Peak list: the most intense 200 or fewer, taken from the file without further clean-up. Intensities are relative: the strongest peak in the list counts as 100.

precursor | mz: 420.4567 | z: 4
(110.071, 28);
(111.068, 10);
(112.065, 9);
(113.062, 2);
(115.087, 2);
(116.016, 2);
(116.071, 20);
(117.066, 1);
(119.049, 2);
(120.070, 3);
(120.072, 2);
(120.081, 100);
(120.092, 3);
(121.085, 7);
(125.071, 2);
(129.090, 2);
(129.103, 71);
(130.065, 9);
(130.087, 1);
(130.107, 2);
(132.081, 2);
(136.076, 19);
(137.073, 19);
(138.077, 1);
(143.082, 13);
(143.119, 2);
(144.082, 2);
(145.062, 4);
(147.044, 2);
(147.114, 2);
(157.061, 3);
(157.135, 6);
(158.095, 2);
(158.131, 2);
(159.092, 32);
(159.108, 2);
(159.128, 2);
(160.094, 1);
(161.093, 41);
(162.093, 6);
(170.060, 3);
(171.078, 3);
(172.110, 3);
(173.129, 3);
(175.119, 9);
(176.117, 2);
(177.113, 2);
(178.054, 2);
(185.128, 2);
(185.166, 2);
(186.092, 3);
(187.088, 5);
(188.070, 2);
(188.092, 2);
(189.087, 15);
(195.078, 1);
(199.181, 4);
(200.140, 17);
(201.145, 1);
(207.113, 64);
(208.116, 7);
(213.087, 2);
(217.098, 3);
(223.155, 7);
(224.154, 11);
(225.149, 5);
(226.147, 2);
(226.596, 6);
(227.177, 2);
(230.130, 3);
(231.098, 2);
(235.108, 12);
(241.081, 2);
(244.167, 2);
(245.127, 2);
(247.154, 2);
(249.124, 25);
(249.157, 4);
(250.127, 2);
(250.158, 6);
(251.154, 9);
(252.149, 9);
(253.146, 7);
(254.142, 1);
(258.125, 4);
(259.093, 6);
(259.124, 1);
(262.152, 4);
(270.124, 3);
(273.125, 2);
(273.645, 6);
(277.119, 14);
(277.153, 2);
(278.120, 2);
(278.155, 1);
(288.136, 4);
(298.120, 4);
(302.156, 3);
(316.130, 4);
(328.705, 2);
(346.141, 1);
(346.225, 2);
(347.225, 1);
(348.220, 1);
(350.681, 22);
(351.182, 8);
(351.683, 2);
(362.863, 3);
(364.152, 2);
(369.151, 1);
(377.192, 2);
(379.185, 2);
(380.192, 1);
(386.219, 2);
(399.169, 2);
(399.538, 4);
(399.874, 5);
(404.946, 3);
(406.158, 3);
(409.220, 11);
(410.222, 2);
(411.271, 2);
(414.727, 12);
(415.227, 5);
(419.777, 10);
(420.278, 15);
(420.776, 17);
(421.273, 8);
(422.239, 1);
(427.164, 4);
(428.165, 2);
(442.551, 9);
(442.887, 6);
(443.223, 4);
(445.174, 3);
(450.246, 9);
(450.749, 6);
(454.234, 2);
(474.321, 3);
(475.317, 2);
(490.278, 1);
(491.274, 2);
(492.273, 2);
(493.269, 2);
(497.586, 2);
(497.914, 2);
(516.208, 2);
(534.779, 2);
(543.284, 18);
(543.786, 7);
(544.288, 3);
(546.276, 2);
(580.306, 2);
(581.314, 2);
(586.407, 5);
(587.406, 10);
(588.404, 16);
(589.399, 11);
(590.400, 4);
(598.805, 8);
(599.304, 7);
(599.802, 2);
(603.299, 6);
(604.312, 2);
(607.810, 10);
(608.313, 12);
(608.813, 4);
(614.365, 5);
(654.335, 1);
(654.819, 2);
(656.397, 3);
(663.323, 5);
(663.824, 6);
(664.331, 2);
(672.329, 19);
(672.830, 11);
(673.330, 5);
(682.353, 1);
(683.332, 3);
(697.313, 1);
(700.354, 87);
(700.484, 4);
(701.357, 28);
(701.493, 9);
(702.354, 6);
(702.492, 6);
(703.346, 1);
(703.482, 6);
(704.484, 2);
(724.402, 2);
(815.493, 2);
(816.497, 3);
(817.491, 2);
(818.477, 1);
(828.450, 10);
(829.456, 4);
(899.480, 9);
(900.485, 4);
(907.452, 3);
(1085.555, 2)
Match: TSFEEWAKPGHFSR (confident)
Modifications: none
Elemental formula: C77H107N21O22
Calculated monoisotopic mass: 1677.7900 Da
Mass error: +4.6 ppm
Matched intensity: 58%
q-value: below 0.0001
Protein: Photosystem I P700 chlorophyll a apoprotein A1 (psaA, P56766)
Measured neutral mass: 1677.798 Da
Assignments: Imm-H (110.071); Imm-F (120.081); Imm-F 13C (121.085); y1-NH3 (158.095); Imm-W (159.092); Imm-W 13C (160.094); a2 (161.093); b2-H2O (171.078); y1 (175.119); b2 (189.087); int AK (200.140); int AK 13C (201.145); int SF-CO (207.113); int SF-CO 13C (208.116); int SF-H2O (217.098); int WA-CO (230.130); int EE-CO (231.098); int SF (235.108); int EE-H2O (241.081); y2-NH3 (245.127); int FE-CO (249.124); int FE-CO 13C (250.127); int WA (258.125); int EE (259.093); y2 (262.152); y4++ (273.645); int FE (277.119); int FE 13C (278.120); int EW-CO (288.136); int EW-H2O (298.120); y5++ (302.156); int EW (316.130); int SFE-H2O (346.141); y6++ (350.681); y6++ 13C (351.182); y6++ 13C2 (351.683); int SFE (364.152); int WAK (386.219); y3 (409.220); y3 13C (410.222); y7++ (414.727); y7++ 13C (415.227); int EEW-H2O (427.164); int EEW-H2O 13C (428.165); int EEW (445.174); y8++ (450.246); y8++ 13C (450.749); y12+++ (497.586); int EEWA (516.208); y9-NH3++ (534.779); y9++ (543.284); y9++ 13C (543.786); y9++ 13C2 (544.288); y4 (546.276); y10-H2O++ (598.805); y10-H2O++ 13C (599.304); y10-H2O++ 13C2 (599.802); y5 (603.299); y10++ (607.810); y10++ 13C (608.313); y10++ 13C2 (608.813); y11-H2O++ (663.323); y11-NH3++ (663.824); y11-NH3++ 13C (664.331); y11++ (672.329); y11++ 13C (672.830); y11++ 13C2 (673.330); y6-H2O (682.353); y6-NH3 (683.332); y6 (700.354); y6 13C (701.357); y6 13C2 (702.354); y7 (828.450); y7 13C (829.456); y8 (899.480); y8 13C (900.485); y9 (1085.555)

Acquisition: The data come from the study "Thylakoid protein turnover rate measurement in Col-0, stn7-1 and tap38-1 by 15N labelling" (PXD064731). Origin (species): Arabidopsis thaliana. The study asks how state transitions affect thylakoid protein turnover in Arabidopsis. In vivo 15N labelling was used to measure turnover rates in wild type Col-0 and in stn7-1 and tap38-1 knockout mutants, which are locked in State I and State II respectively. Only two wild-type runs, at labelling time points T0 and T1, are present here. The sample: strain: Col-0; genotype: wild type; treatment: 15N metabolic labelling. The sample was digested using trypsin. Recorded with HCD fragmentation (instrument: Orbitrap Exploris 240).